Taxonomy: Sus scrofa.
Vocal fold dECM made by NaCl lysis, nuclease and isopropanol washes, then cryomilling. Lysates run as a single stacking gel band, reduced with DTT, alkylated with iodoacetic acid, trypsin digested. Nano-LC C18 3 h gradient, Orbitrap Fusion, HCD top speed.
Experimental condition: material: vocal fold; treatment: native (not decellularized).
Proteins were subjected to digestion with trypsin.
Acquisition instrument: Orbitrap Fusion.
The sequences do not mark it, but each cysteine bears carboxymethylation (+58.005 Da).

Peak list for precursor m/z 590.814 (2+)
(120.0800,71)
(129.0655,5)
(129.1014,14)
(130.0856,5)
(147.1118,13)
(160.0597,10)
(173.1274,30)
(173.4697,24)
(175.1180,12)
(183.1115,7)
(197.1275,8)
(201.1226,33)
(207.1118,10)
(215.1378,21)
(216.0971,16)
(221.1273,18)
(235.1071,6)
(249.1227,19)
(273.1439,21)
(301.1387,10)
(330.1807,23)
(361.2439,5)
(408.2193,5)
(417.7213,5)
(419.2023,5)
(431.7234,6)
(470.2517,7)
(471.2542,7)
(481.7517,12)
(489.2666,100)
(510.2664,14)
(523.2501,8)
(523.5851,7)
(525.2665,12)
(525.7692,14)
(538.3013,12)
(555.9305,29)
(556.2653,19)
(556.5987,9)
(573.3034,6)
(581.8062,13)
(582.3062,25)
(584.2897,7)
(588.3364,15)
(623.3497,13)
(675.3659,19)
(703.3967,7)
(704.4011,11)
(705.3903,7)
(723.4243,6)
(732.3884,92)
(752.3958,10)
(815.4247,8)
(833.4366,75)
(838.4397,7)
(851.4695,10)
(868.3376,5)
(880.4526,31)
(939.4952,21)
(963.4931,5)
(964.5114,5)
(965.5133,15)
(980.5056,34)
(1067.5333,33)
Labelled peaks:
y5	489.2666
y8	732.3884
y9	833.4366
immonium F	120.0800
y10	980.5056
y11	1067.5333
b2	201.1226
a2	173.1274
prec-NH3 2+	582.3062
b3-H2O	330.1807
internal FT	249.1227
y7	675.3659
internal FT-CO	221.1273
y6	588.3364
y11-H2O 2+ isotope	525.7692
y1-H2O	129.1014
y1	147.1118
prec-H2O 2+	581.8062
y11-H2O 2+	525.2665
y10-H2O 2+	481.7517
internal SF-CO	207.1118
internal VP	197.1275
y9-H2O	815.4247
y5-H2O	471.2542
b2-H2O	183.1115
internal SF	235.1071
y9-H2O 2+	408.2193
y1-NH3	130.0856
Possible peptides:
#1 ISFTGSVPTGSK (0.99)
Modifications: none | Protein: 4-trimethylaminobutyraldehyde dehydrogenase (ALDH9A1, Q29228) | Species: Sus scrofa | Order not fixed by the main ion series: P8-S11